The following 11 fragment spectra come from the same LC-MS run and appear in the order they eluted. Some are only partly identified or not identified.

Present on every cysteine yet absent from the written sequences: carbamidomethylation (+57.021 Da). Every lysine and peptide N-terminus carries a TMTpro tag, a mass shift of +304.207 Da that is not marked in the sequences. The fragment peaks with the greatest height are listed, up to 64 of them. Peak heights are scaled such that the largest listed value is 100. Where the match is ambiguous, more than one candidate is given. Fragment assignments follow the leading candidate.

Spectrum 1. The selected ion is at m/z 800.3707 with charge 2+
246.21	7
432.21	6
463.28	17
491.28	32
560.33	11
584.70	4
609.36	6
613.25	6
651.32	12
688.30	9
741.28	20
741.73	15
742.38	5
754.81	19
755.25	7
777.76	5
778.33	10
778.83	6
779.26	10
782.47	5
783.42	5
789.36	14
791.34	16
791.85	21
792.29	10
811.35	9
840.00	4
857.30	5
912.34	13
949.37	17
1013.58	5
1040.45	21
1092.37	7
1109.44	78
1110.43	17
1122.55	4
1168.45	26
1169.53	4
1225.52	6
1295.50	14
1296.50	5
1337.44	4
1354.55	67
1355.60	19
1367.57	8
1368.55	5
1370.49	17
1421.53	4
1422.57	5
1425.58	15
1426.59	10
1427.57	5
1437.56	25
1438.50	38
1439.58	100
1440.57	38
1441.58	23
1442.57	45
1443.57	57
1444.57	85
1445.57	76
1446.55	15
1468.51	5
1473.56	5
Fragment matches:
- y2, 246.21
- y4, 432.21
- y5, 560.33
- y6, 688.30
- y7, 789.36
- y8, 949.37
- y9, 1109.44
- b1, 491.28
- b2, 651.32
- b3, 811.35
- b4, 912.34
- b5, 1040.45
- b6, 1168.45
- b7, 1225.52
- b8, 1354.55
- b9, 1425.58
- y9-NH3, 1092.37
- b8-NH3, 1337.44
- a1, 463.28
- a3, 783.42
- parent-H2O(2+), 791.34
- y9 13C, 1110.43
- b6 13C, 1169.53
- b8 13C, 1355.60
- b9 13C, 1426.59
Assignment: WCCTQQGEAR (prob. 99%)
Modified residues: only the fixed ones | Species: Macaca mulatta | Termini: one end was not made by the enzyme

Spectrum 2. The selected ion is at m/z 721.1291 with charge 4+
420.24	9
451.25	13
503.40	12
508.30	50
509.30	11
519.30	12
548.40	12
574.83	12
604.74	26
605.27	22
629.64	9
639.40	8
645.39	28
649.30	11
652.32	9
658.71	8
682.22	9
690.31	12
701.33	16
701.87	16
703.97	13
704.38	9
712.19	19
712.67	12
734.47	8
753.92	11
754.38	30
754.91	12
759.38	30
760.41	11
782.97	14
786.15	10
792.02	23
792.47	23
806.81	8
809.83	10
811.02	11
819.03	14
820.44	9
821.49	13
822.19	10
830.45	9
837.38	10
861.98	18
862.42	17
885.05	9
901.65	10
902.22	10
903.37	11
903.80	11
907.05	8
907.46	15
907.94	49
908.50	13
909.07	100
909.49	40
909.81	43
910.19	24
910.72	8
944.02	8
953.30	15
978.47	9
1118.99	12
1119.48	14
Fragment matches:
- y1, 451.25
- y2, 508.30
- y3, 645.39
- y8(2+), 754.38
- y9(2+), 819.03
- y10(2+), 862.42
- y11(2+), 944.02
- b1, 420.24
- b2, 519.30
- b4, 734.47
- b5, 821.49
- b15(2+), 1118.99
- y2 13C, 509.30
Assignment: DVSQSSSYSQ[Deamidated]TEEKAHGK (prob. 95%)
Modified residues: deamidation on Q10 | Species: Macaca mulatta

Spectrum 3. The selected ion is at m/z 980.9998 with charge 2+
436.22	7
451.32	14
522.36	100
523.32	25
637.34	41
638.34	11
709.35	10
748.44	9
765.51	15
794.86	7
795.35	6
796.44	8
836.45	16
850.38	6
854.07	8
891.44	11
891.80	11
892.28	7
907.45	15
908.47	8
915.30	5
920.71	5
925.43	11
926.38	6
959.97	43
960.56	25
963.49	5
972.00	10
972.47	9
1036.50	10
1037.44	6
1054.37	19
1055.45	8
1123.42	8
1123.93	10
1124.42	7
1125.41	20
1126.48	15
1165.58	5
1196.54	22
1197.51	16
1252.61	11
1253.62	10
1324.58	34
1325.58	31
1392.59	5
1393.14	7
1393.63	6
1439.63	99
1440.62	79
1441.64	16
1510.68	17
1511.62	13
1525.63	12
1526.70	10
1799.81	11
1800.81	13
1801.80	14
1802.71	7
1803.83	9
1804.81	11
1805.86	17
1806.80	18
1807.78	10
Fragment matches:
- y1, 451.32
- y2, 522.36
- y3, 637.34
- y4, 765.51
- y5, 836.45
- y8, 1165.58
- y9, 1252.61
- y11, 1525.63
- b1, 436.22
- b3, 709.35
- b4, 796.44
- b5, 925.43
- b6, 1054.37
- b7, 1125.41
- b8, 1196.54
- b9, 1324.58
- b10, 1439.63
- b11, 1510.68
- y4-NH3, 748.44
- y6 or b5-H2O, 907.45
- y7 or b6-H2O, 1036.50
- parent-H2O(2+), 972.00
- y3 13C, 638.34
- b5 13C, 926.38
- b6 13C, 1055.45
- b7 13C, 1126.48
- b8 13C, 1197.51
- y9 13C, 1253.62
- b9 13C, 1325.58
- b10 13C, 1440.62
- b11 13C, 1511.62
- y11 13C, 1526.70
Assignment: MSWSEEAAQN[Deamidated]AK (prob. 99%)
Modified residues: deamidation on N10 | Species: Macaca mulatta

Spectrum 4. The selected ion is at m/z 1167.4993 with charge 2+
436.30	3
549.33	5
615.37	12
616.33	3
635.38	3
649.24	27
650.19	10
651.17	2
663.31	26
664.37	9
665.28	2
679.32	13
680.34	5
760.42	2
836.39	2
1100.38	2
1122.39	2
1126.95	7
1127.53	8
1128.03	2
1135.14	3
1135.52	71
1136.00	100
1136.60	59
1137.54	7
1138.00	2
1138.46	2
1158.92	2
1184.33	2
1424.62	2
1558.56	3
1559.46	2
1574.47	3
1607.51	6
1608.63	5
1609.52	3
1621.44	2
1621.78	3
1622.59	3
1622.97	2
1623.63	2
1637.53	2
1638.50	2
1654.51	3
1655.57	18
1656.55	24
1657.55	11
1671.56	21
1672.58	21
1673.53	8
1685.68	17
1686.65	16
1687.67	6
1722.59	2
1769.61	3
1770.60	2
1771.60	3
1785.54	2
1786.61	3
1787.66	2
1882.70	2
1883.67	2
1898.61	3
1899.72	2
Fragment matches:
- y5, 649.24
- y12, 1574.47
- y13, 1671.56
- y14, 1785.54
- y15, 1898.61
- b1, 436.30
- b2, 549.33
- b3, 663.31
- b4, 760.42
- b11, 1685.68
- y13-NH3, 1654.51
- a3, 635.38
- y5 13C, 650.19
- b3 13C, 664.37
- y13 13C, 1672.58
- b11 13C, 1686.65
- y15 13C, 1899.72
Assignment: MLNPPNYCEM[Oxidation]DGQCER (prob. 55%); M[Oxidation]LNPPNYCEMDGQCER (prob. 5%)
The site of the modification is ambiguous.

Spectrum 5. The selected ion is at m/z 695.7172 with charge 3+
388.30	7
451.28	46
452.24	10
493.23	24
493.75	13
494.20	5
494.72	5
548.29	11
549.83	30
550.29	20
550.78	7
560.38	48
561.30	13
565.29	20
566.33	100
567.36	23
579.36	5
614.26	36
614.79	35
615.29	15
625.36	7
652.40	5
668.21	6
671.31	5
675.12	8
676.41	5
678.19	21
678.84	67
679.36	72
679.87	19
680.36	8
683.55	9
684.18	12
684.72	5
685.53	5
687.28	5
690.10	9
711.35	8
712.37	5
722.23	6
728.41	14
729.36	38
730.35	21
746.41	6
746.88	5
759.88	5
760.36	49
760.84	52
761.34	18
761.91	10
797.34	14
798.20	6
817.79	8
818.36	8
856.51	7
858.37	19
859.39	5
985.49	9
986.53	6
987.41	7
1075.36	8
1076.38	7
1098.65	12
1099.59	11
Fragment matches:
- y1, 451.28
- y2, 566.33
- y3, 729.36
- y4, 858.37
- y5, 987.41
- b3, 560.38
- b5, 728.41
- b6, 856.51
- b7, 985.49
- b7(2+), 493.23
- b8, 1098.65
- b8(2+), 549.83
- b9(2+), 614.26
- b10(2+), 678.84
- b11(2+), 760.84
- b12(2+), 818.36
- y2-H2O, 548.29
- y3-H2O, 711.35
- y1 13C, 452.24
- b3 13C, 561.30
- y2 13C, 567.36
- y3 13C, 730.35
- y4 13C, 859.39
- b7 13C, 986.53
Assignment: AALPAQELEEYN[Deamidated]K (prob. 98%)
Modified residues: deamidation on N12

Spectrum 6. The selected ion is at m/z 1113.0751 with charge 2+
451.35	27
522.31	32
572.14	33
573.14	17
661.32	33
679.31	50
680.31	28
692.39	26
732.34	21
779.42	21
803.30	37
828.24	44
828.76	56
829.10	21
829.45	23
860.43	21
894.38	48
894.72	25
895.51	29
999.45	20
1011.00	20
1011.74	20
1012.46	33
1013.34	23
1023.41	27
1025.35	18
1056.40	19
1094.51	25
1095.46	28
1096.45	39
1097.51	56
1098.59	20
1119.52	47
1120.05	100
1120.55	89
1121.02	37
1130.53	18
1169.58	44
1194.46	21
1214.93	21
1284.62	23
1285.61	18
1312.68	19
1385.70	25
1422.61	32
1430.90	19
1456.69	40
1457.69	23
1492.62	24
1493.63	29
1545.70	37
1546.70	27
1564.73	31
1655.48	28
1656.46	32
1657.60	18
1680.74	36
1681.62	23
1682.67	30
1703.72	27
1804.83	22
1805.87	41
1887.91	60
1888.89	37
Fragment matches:
- y5, 680.31
- y9, 1096.45
- y13, 1422.61
- y14, 1493.63
- y15, 1564.73
- y17, 1805.87
- b3, 661.32
- b4, 732.34
- b5, 803.30
- b6, 860.43
- b13, 1545.70
- b16, 1887.91
- b8-H2O, 1012.46
- b11-NH3, 1284.62
- b8-H2O 13C, 1013.34
- b11-NH3 13C, 1285.61
- b16 13C, 1888.89
Assignment: DIQAAGGIVTAEDLNN[Deamidated]YR (prob. 70%); DIQAAGGIVTAEDLN[Deamidated]NYR (prob. 15%)
The site of the modification is ambiguous.

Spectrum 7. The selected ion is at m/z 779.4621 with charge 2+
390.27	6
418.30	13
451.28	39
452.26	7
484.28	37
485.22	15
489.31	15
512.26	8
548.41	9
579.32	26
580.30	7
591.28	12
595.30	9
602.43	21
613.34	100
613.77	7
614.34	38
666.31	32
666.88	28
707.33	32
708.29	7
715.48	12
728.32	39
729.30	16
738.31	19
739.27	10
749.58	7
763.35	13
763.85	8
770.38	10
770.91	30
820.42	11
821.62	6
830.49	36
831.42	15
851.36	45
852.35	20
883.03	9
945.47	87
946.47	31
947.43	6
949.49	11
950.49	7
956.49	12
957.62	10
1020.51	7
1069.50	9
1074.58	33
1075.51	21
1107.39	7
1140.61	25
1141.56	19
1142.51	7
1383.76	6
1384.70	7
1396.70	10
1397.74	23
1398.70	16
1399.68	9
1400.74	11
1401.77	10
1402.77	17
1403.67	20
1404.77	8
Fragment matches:
- y4, 484.28
- y5, 613.34
- y6, 728.32
- y8, 956.49
- y9, 1069.50
- y10, 1140.61
- b1, 418.30
- b2, 489.31
- b3, 602.43
- b4, 715.48
- b5, 830.49
- b6, 945.47
- b7, 1074.58
- b10, 1383.76
- y5-H2O, 595.30
- a1, 390.27
- parent-H2O(2+), 770.38
- y4 13C, 485.22
- y6 13C, 729.30
- b5 13C, 831.42
- b6 13C, 946.47
- b7 13C, 1075.51
- y10 13C, 1141.56
Assignment: LAILDDEPVIR (prob. 99%)
Modified residues: only the fixed ones | Termini: one end was not made by the enzyme

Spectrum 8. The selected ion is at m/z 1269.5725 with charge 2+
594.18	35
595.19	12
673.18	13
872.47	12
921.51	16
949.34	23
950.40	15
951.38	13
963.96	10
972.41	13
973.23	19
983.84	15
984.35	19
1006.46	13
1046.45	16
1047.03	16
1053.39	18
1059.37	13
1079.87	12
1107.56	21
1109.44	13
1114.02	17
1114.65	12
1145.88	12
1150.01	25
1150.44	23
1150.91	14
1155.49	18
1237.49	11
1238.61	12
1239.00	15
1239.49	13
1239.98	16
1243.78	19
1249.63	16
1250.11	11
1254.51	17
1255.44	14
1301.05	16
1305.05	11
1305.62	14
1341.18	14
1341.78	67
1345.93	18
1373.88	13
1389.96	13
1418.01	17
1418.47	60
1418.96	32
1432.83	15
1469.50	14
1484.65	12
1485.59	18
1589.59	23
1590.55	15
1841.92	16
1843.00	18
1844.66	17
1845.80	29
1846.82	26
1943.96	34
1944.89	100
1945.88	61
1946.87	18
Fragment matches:
- y5, 594.18
- y9, 1053.39
- y17, 1944.89
- b5, 949.34
- b6, 1006.46
- b7, 1107.56
- b8, 1254.51
- b10, 1484.65
- b13, 1844.66
- b14, 1943.96
- b8-NH3, 1237.49
- y5 13C, 595.19
- b5 13C, 950.40
- b8 13C, 1255.44
- y17 13C, 1945.88
Assignment: QCQDLGTFTENM[Oxidation]VVFGCPN isolated at M+1 (prob. 45%); QCQDLGTFTEN[Deamidated]M[Oxidation]VVFGCPN (prob. 10%)
Either deamidation, or the instrument picked a heavier isotope.

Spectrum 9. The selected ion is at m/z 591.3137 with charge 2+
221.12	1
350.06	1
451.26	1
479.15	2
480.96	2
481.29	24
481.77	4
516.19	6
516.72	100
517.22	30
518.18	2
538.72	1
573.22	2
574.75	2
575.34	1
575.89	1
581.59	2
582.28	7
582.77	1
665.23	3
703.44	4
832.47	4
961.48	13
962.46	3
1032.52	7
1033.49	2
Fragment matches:
- y2, 221.12
- y3, 350.06
- y5, 665.23
- b2, 517.22
- b3, 703.44
- b4, 832.47
- b5, 961.48
- b6, 1032.52
- parent-H2O(2+), 582.28
- b2 13C, 518.18
- b5 13C, 962.46
- b6 13C, 1033.49
Assignment: LVWEEAM (prob. 99%)
Modified residues: only the fixed ones | Species: Macaca mulatta | Termini: one end was not made by the enzyme

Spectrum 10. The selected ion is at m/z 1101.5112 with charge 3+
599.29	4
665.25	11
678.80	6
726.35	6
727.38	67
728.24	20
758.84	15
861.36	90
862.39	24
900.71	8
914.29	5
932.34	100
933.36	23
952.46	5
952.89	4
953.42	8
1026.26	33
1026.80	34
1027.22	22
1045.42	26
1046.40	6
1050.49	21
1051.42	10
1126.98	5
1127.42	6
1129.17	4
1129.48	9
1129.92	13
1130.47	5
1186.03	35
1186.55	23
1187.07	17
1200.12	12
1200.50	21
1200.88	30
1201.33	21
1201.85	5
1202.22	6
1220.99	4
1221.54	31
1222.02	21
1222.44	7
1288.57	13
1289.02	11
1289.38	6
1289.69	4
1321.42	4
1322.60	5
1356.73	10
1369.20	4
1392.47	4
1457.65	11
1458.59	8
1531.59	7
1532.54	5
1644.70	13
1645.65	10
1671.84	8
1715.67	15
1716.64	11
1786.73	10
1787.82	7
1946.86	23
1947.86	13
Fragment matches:
- y6, 665.25
- y8, 861.36
- y9, 932.34
- y10, 1045.42
- y13, 1356.73
- y13(2+), 678.80
- y14(2+), 758.84
- y20(2+), 1126.98
- y23(2+), 1288.57
- b2, 599.29
- b3, 727.38
- b6, 1050.49
- b9, 1457.65
- b11, 1671.84
- b12, 1786.73
- b13, 1946.86
- b16(2+), 1129.92
- b17(2+), 1186.03
- b18(2+), 1221.54
- b3 13C, 728.24
- y8 13C, 862.39
- y9 13C, 933.36
- y10 13C, 1046.40
- b6 13C, 1051.42
- b9 13C, 1458.59
- b12 13C, 1787.82
- b13 13C, 1947.86
Assignment: MYQPPEPFYDVDCPDVIAPVCASN[Deamidated]GR (prob. 80%)

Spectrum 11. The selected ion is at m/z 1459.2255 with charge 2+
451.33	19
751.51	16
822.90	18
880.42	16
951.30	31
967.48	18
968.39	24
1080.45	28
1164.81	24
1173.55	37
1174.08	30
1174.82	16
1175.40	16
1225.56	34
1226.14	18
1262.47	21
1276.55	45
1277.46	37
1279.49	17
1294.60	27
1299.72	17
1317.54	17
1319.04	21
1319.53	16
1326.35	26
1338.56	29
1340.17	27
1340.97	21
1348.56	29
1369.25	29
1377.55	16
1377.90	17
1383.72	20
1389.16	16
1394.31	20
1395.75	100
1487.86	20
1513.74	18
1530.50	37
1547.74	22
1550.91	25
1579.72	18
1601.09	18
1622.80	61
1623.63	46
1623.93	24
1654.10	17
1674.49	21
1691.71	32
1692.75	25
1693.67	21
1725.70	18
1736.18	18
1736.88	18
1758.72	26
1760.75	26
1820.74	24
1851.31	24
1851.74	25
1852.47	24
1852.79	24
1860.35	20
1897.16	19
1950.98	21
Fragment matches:
- y1, 451.33
- y6, 967.48
- y8, 1225.56
- y9, 1338.56
- y12, 1622.80
- b5, 880.42
- b6, 951.30
- b7, 1080.45
- b9, 1294.60
- b13, 1691.71
- b14, 1820.74
- y11-H2O, 1547.74
- b9-H2O, 1276.55
- b9-H2O 13C, 1277.46
- y12 13C, 1623.63
- b13 13C, 1692.75
Assignment: MAEDEAETIGNLIEECGGLEK isolated at M+1 (prob. 80%); MAEDEAETIGN[Deamidated]LIEECGGLEK (prob. 15%)
Either deamidation, or the instrument picked a heavier isotope.
Species: Macaca mulatta

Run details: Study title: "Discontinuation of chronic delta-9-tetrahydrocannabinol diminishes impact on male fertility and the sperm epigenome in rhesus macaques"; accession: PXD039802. Species: Macaca mulatta. The sample: run type: fraction series; material: seminal fluid; mixed conditions: pre-THC, moderate THC, heavy THC and post-discontinuation samples plus pooled reference. Peptides were generated by digestion with trypsin. Measured on Orbitrap Fusion. Fragment masses are of low resolution, good to about 0.5 m/z.